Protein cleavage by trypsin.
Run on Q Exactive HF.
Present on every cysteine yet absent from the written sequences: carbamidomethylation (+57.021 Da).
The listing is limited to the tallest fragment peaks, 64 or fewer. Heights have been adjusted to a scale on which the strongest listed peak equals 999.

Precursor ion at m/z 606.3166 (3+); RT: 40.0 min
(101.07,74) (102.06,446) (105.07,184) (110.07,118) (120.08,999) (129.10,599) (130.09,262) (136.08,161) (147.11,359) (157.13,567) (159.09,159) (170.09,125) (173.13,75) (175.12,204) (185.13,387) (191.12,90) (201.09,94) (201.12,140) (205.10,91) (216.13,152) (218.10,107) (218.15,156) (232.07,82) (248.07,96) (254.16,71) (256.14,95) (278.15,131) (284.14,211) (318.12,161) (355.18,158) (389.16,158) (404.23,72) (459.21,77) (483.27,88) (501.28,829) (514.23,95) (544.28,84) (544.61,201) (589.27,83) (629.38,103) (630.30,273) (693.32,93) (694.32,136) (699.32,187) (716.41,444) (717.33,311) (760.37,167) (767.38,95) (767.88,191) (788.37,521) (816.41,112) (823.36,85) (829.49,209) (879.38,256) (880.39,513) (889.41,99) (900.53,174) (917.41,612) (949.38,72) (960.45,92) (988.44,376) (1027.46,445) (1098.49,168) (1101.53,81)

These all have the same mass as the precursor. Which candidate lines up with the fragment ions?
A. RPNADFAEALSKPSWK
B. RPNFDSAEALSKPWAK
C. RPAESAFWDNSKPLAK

Answer: B
The b and y ions that match come to 2 for A, 16 for B and 3 for C.

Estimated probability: 99%
Ions assigned:
102.06: immonium E
120.08: immonium F
129.10: y1-18
130.09: y1-17
147.11: y1
157.13: int. AL-28
159.09: immonium W
185.13: int. AL
201.09: int. AE
201.12: y2-17
216.13: int. SK
218.15: y2
254.16: b2
256.14: int. PW-28
284.14: int. PW
355.18: int. PWA
404.23: y3
459.21: b8^2
483.27: y4-18
501.28: y4
629.38: y5
630.30: b5
699.32: b6-18
716.41: y6
717.33: b6
760.37: a7
788.37: b7
829.49: y7
889.41: a8
900.53: y8
917.41: b8
960.45: a9
988.44: b9
1101.53: b10